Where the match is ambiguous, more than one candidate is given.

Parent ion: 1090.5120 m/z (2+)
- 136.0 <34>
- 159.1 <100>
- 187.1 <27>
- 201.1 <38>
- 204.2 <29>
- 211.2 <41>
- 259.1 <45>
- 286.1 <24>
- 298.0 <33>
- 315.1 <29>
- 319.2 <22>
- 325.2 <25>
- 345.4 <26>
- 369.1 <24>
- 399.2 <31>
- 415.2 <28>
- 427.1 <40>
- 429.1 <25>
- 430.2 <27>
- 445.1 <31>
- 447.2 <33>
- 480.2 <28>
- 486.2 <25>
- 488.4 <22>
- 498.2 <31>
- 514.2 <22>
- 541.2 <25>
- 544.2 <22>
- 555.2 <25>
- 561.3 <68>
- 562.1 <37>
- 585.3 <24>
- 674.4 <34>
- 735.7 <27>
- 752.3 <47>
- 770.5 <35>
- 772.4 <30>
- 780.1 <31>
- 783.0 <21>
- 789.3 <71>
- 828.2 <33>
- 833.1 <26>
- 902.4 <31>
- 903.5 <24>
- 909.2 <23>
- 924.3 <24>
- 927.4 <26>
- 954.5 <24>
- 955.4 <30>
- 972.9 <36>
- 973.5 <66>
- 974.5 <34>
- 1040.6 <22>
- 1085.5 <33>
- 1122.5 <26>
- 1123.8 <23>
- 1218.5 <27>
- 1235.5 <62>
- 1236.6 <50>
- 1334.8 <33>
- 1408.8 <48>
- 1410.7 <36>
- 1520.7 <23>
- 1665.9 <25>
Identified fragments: 159.1: imm W, 187.1: y2-NH3, 204.2: y2, 259.1: b2, 319.2: y3, 427.1: b3-H2O, 429.1: y4-H2O, 430.2: y4-NH3, 445.1: b3, 447.2: y4, 498.2: b4-H2O, 544.2: y5-NH3, 555.2: b5-H2O, 561.3: y5, 674.4: y6, 772.4: y7-NH3, 789.3: y7, 828.2: b8-H2O, 833.1: y16++, 902.4: y8, 927.4: b9-H2O, 973.5: y9, 974.5: y9 13C, 1218.5: y11-NH3, 1235.5: y11, 1236.6: y11 13C, 1334.8: y12, 1520.7: y14
ID: EEWAGSDAVFDALDINKDGK - very high
Modified residues: none; Precursor error: +1.1 ppm; Backbone bonds with an ion: 14 of 19; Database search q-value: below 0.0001; Protein match: Transaldolase (tal, Q119R0); Protein's organism: Trichodesmium erythraeum; Measured neutral mass: 2179.009 Da; Order not fixed by the main ion series: G5-S6, D7-A8, F10-D11, G19-K20

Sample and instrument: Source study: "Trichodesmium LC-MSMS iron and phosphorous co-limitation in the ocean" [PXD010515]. Taxon: Trichodesmium erythraeum IMS101. Experimental condition: strain: IMS101. Proteolysis was carried out with trypsin. Recorded on Orbitrap Fusion. MS2 resolution: low (0.5 m/z tolerance).